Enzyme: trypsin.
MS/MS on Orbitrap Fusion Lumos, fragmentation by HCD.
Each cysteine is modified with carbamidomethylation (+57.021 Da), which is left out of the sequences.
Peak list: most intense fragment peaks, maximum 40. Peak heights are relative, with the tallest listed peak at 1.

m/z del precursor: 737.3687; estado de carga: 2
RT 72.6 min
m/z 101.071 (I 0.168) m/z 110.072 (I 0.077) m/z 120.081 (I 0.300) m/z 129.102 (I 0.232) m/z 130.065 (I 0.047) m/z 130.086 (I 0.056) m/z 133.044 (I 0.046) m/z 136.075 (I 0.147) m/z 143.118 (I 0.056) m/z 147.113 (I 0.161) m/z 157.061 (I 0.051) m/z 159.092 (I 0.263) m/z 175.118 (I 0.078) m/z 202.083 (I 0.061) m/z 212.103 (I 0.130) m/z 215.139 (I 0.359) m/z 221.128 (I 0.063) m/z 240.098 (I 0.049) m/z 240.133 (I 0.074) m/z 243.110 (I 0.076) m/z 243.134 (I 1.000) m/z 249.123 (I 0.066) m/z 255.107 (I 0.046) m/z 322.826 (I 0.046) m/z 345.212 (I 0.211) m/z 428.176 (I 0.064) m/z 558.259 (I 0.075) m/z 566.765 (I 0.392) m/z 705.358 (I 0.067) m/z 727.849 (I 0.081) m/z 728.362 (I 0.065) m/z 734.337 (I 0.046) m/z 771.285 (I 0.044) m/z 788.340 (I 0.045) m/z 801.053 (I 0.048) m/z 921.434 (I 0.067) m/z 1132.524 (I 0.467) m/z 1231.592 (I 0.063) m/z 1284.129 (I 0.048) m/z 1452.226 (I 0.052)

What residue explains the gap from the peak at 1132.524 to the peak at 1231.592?
The gap equals 99.068 and corresponds to valine (V), which has a residue mass of 99.068.

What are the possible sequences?
IEVPNTDCSLPTK
Estimated confidence: 99%

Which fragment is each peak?
- y1+, 147.113
- y3+, 345.212
- y6+, 705.358
- y8+, 921.434
- y10+, 1132.524
- y10++, 566.765
- y11+, 1231.592
- b2+, 243.134
- y1-H2O+, 129.102
- y1-NH3+, 130.086
- y10-NH3++, 558.259
- a2+, 215.139
- prec-H2O++, 728.362
- int(PN), 212.103
- int(PNTD), 428.176
- imm. C(cam), 133.044

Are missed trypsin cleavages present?
No missed sites.

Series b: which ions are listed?
b2.

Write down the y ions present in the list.
y1, y3, y6, y8, y10 and y11.